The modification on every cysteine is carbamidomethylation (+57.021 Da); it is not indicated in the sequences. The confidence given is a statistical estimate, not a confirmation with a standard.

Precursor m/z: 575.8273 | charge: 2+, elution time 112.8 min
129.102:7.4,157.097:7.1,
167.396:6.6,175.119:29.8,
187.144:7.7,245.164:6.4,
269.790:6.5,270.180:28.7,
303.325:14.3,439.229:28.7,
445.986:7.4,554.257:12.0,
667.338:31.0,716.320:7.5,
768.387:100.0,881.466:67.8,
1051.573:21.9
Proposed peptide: VGIITLDTYR (near certain, 99%)
Share of listed intensity explained: 86% | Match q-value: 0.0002 | From protein: Flagellar biosynthesis protein FlhF (NAMH_1350, B9L5V5)
Fragment matches:
| m/z | ion |
|---|---|
| 129.102 | a2 |
| 157.097 | b2 |
| 175.119 | y1 |
| 270.180 | b3 |
| 439.229 | y3 |
| 554.257 | y4 |
| 667.338 | y5 |
| 768.387 | y6 |
| 881.466 | y7 |
| 1051.573 | y9 |

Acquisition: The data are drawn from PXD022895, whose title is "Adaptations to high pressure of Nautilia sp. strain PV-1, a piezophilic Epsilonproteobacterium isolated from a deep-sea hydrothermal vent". Biological source: Nautilia sp. PV-1. Sample details: strain: PV-1; material: cells; genome: NZ_CP026530. Digested with trypsin. Mass spectrometer used: Q Exactive HF.